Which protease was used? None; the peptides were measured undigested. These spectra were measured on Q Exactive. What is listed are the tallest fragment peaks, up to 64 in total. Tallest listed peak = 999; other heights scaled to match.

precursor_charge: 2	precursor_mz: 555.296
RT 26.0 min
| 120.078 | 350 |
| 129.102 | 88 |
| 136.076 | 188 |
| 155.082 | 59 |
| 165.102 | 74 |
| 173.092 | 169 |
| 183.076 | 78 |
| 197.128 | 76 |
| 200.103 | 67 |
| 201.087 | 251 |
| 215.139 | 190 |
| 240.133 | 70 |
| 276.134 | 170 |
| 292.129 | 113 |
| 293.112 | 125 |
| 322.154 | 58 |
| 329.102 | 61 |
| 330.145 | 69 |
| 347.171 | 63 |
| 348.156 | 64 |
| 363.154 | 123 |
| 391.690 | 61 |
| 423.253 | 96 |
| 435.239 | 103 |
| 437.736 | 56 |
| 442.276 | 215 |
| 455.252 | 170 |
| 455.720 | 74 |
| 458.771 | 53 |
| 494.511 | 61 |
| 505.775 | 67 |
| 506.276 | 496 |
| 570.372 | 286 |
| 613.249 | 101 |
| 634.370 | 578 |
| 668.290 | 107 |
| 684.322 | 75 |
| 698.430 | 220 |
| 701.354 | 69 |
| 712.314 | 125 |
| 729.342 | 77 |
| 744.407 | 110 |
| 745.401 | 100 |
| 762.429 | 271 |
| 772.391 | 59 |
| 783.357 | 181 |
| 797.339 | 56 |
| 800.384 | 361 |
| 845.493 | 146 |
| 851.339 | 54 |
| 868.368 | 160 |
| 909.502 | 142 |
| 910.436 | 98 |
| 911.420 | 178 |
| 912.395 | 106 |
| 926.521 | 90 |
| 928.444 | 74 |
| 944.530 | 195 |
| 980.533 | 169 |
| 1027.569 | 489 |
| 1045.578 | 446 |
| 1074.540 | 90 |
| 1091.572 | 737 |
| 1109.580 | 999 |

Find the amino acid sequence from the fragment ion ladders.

The precursor appears at m/z 555.296 with charge 2+; its neutral mass is 1108.577 Da.

Here is the y series, read from the C-terminus and starting from water plus a proton (19.018):
y2 322.154: +303.136 = a gap, perhaps M(+15.99) + R
y3 435.239: +113.085 = L/I
y4 506.276: +71.037 = A
y5 634.370: +128.094 = K
y6 762.429: +128.059 = Q
y7 909.502: +147.073 = F
y8 980.533: +71.031 = A
Beyond the last y ion, up to the whole peptide (MH+): 129.05 = E

b-ion ladder, read starting at the N-terminus, from a single proton (1.007):
b2 201.087: +200.080 = a gap, perhaps A + E, or C + P
b3 348.156: +147.069 = F
b(n) 944.530: +596.374 = an unassigned stretch
Subtracting water and the last b ion from MH+: 147.04 = M(+15.99)

Across the two ladders, b 944.530 to the complement of y 322.154: 156.09 = R

Peptide: EAFQKALRM[+15.9949] | calculated mass: 1108.570 Da. The ladders do not distinguish L from I.

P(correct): 99%
Peak assignments:
ion	m/z
a2	173.092
b2-H2O	183.076
b2	201.087
y2	322.154
b3-H2O	330.145
int. AFQ	347.171
b3	348.156
y7-CH4SO²⁺	423.253
y3	435.239
y4-CH4SO	442.276
y7²⁺	455.252
y4	506.276
y5-CH4SO	570.372
y5	634.370
y6-CH4SO	698.430
y6-NH3	745.401
y6	762.429
y7-CH4SO	845.493
y7	909.502
b8-H2O	926.521
b8	944.530
y8	980.533
precursor	1109.580